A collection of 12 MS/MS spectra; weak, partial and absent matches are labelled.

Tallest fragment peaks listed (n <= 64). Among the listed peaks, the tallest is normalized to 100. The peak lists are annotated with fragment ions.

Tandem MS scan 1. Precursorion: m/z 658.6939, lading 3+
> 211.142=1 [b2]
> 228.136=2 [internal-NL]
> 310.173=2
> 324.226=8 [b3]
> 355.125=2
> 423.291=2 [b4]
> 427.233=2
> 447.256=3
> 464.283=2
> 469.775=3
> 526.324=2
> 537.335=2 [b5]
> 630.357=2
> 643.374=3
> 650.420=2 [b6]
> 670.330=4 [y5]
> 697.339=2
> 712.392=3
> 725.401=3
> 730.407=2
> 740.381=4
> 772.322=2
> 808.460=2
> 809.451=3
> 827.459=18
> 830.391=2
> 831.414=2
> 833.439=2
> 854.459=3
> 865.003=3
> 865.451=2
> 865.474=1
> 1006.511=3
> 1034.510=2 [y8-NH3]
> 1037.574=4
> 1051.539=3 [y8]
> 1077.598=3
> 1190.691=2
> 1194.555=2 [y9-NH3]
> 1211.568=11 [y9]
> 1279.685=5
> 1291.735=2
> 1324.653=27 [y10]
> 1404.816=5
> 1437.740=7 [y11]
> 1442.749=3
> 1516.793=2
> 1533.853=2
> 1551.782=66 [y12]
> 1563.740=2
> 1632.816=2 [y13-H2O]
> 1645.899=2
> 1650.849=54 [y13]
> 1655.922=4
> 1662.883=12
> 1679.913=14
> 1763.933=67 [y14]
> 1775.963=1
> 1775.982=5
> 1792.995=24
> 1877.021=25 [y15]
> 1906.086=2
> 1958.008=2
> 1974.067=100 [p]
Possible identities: {"PLIVNLIC[Carbamidomethyl]PQRPWPDR": 0.99}

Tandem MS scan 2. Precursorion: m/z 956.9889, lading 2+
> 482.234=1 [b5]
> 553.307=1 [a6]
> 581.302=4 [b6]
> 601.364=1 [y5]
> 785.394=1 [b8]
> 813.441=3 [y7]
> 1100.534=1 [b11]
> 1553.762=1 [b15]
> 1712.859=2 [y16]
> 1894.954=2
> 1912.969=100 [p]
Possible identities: {"SLSGHVGFDSLPDQLVNK": 0.90}

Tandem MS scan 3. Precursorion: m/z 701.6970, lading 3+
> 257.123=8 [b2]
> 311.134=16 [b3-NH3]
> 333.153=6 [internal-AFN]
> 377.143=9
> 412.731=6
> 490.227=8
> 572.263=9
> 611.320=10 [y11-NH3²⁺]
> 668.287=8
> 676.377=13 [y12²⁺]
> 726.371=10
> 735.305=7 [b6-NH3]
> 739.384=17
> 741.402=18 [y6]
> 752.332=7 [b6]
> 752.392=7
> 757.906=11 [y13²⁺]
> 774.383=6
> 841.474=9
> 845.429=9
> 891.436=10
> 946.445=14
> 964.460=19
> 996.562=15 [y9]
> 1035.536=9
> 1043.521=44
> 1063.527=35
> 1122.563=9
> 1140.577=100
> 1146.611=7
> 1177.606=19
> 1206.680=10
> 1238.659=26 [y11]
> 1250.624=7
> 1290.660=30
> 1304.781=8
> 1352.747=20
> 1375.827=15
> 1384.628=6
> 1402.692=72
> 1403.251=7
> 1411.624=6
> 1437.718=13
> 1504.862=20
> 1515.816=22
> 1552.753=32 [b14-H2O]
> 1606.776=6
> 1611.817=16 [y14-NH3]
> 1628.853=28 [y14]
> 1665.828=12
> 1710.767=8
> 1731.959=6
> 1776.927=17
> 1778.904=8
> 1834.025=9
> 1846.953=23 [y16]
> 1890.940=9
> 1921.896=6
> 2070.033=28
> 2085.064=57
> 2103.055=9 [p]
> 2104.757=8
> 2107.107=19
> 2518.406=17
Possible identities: {"QQAFNYLNQGVVHAVTWK": 0.90}

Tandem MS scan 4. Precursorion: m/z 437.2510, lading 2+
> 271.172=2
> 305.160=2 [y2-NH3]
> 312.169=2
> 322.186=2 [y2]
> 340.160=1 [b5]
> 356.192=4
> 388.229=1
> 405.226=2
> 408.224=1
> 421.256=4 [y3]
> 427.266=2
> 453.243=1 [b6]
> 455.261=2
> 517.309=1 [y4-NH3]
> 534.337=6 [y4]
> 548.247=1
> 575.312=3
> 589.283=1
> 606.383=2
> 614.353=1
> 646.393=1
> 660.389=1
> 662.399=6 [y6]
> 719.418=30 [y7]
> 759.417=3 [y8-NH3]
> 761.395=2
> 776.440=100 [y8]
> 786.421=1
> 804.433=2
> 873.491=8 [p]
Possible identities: {"PGGGALVFR": 0.99}

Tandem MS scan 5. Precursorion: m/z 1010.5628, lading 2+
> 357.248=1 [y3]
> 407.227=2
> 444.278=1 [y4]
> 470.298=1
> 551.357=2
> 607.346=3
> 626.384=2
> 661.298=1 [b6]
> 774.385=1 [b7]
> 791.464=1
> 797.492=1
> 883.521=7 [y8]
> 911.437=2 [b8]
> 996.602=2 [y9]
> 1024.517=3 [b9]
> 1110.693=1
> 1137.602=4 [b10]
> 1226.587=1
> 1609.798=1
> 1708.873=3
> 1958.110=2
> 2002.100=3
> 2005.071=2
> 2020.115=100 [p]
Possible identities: {"TTASNWLHLIPQTLSPLK": 0.90}

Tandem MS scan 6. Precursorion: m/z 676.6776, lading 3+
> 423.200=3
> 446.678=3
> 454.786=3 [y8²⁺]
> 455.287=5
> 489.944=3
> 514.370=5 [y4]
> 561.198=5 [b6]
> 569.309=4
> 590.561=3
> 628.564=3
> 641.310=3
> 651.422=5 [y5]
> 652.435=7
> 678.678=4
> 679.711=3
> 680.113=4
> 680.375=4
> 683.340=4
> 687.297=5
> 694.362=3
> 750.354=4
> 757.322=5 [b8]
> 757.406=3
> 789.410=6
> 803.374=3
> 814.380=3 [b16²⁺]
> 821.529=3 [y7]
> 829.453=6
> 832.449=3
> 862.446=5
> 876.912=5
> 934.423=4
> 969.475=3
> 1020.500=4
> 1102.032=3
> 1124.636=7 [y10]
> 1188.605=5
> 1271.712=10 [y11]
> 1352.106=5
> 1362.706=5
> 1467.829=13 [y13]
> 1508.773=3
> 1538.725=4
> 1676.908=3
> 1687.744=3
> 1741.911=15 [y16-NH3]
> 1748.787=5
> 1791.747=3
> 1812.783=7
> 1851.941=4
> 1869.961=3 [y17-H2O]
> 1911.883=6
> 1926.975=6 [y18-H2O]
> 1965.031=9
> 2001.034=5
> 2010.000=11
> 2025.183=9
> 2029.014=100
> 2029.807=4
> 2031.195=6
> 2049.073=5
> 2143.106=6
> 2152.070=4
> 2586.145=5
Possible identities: {"T[Dehydrated]GEM[Oxidation]SGPVFTDSGIHIILR": 0.35, "TGEM[Oxidation]S[Dehydrated]GPVFTDSGIHIILR": 0.35, "TGE[Dehydrated]M[Oxidation]SGPVFTDSGIHIILR": 0.20}
Positional isomers that this scan does not fully resolve.

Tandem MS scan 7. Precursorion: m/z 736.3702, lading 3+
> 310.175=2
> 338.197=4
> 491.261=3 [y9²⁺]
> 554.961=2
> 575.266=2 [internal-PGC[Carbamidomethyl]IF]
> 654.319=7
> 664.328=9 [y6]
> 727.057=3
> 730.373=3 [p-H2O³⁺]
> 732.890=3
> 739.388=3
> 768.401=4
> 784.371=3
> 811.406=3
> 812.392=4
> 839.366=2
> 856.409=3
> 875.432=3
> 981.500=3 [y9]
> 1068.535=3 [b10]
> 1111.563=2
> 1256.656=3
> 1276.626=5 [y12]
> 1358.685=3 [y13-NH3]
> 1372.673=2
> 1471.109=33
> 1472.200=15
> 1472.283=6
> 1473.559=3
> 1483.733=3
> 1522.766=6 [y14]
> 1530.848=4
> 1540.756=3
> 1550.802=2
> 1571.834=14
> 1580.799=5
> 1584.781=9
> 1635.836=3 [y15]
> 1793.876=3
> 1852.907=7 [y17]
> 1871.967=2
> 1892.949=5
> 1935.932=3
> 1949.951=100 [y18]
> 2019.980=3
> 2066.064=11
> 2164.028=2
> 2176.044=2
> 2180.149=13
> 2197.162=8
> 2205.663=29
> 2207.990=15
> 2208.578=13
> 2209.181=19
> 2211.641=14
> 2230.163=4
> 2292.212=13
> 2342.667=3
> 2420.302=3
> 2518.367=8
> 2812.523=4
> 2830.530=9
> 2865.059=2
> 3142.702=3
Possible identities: {"SGIPGC[Carbamidomethyl]IFVHASGFIGGHHTR": 0.90}

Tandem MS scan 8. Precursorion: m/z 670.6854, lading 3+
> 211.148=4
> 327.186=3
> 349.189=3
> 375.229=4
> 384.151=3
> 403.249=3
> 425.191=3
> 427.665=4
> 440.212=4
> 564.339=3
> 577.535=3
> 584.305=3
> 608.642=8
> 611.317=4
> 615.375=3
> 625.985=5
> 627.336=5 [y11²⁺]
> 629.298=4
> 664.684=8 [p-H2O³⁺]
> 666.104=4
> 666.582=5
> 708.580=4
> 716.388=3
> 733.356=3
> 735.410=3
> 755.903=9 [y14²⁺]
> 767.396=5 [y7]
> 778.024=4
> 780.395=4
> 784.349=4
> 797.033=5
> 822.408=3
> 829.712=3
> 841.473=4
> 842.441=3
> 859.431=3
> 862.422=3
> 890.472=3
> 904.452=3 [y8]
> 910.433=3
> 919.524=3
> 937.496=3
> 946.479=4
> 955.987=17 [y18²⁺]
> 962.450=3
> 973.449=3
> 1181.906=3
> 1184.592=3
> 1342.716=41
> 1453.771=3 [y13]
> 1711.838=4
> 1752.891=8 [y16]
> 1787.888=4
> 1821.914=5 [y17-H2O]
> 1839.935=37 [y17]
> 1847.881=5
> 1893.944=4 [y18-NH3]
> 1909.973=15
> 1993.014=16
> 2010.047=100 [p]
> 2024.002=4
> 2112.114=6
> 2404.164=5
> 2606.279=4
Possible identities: {"VASNQGSLHIVHLSEGSFK": 0.90}

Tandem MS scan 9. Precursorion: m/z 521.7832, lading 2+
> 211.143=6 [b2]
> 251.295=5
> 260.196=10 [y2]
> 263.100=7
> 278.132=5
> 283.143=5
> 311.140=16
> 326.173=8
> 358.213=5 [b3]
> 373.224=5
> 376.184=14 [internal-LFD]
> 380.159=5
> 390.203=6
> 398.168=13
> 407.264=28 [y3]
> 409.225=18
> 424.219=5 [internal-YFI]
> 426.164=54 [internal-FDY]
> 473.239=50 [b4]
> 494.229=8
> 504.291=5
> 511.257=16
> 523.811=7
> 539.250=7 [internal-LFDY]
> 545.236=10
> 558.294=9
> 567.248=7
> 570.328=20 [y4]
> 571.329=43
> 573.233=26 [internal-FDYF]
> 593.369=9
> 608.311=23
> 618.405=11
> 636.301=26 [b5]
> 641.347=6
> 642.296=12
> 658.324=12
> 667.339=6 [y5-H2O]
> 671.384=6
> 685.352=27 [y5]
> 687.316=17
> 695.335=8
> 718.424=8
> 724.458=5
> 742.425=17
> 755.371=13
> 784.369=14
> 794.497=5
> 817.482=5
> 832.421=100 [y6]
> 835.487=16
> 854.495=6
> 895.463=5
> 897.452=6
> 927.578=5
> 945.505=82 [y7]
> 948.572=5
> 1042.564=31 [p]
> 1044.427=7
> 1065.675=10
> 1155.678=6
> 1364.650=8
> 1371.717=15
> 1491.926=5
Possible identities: {"PLFDYFIK": 0.99}

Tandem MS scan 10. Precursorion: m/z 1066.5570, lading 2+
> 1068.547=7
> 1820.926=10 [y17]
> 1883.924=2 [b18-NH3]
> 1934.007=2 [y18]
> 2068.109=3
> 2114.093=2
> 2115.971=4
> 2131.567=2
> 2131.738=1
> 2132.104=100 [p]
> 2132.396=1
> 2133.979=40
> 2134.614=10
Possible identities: {"PTIPGTYTVTITWGGQNIGR": 0.60}

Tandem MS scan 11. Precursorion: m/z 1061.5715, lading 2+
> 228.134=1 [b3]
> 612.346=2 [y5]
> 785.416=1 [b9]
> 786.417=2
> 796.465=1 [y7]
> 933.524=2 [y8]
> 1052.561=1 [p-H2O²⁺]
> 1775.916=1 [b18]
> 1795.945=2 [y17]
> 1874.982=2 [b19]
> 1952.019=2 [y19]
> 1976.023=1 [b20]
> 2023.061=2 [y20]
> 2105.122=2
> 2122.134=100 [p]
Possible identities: {"VAGVTSGNVGYLAHAIHQVTK": 0.99}

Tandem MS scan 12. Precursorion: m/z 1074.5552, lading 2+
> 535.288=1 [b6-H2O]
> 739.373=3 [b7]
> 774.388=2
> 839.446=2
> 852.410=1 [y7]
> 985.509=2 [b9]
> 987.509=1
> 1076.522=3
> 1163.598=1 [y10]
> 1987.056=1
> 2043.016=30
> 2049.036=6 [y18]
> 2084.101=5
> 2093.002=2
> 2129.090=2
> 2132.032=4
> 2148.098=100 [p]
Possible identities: {"VPPASTWVFPTLGIM[Oxidation]HHNK": 0.55}

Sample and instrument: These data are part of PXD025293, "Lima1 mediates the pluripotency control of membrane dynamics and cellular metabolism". The sample originates from Mus musculus. The proteins were cleaved with trypsin. Which instrument? timsTOF Pro. These are deconvoluted peaks, so an ion of higher charge, the precursor included, can appear at its 1+ m/z.